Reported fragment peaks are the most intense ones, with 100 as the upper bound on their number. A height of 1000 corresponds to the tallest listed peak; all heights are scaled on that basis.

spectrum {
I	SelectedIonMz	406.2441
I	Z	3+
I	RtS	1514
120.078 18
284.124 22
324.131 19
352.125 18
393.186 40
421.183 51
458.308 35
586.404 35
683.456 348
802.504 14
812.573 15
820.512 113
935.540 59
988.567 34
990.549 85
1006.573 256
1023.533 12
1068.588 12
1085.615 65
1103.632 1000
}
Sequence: LPADHPKGRLL
Estimated probability: 0.99
Modifications: none | Matched intensity: 91% | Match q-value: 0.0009 | Observed mass: 1215.710 Da
Fragment ions:
| m/z | ion |
|---|---|
| 458.31 | y4 |
| 586.40 | y5 |
| 683.46 | y6 |
| 820.51 | y7 |
| 935.54 | y8 |
| 1006.57 | y9 |
| 1103.63 | y10 |
| 1085.62 | b10 |
| 988.57 | y9-18 |
| 1068.59 | b10-17 |
| 284.12 | PAD internal |
| 324.13 | ADH internal |
| 421.18 | PADH internal |

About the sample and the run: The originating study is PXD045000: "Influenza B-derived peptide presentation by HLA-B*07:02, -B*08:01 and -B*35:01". Source organism: Homo sapiens. Recorded for this sample: strain: C1R.B*07:02; material: B-lymphoblastoid cells; genotype: transfected with HLA-B*07:02; treatment: uninfected; extract: HLA class I peptides immunopurified with W6/32 antibody; fraction: pool 4. Keep in mind that nobody digested this sample with a protease before measuring it. The instrument was Q Exactive.